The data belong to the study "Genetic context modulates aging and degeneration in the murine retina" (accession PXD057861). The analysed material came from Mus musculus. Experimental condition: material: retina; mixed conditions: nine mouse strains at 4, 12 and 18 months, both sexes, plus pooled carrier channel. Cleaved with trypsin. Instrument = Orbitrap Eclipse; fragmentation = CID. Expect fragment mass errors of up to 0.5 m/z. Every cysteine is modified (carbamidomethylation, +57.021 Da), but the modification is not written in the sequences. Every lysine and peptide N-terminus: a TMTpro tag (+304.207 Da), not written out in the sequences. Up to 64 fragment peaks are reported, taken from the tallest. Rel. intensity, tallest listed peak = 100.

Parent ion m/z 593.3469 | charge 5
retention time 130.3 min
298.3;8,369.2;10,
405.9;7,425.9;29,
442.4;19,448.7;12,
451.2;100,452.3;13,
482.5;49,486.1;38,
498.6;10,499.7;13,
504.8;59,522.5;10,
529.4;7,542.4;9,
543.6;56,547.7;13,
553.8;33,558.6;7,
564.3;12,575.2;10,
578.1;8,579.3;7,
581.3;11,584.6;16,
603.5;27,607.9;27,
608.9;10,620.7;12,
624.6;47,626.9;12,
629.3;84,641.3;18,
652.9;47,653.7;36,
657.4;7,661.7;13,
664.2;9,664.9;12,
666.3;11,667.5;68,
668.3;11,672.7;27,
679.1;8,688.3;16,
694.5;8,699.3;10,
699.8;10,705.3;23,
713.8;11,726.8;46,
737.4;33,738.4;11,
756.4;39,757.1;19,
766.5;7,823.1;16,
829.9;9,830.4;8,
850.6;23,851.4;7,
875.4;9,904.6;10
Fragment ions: y1 +K (451.2) | y2^2 +K (442.4) | y3^2 +S (486.1) | y4^2 +D (543.6) | y8^2 (756.4) | y9^2 +F (829.9) | y9^3 (553.8) | y12^3 +NQV (667.5) | y13^3 +I (705.3) | b3 +TFL (666.3) | b4 +A (737.4) | b5 +L (850.6) | b9^2 (652.9) | b10^2 +F (726.8) | y1 isotope (452.3) | b4 isotope (738.4) | b5 isotope (851.4)
Assignment: TFLALINQVFPAEEDSKK, 99%
Mods: only the fixed ones; Formula: C118[13C]21H223N25[15N]6O38; Precursor mass error: -0.5 ppm; Cleavages seen: 10 of 17; Protein match: Unconventional myosin-VI (Myo6, Q64331); Location: 40-57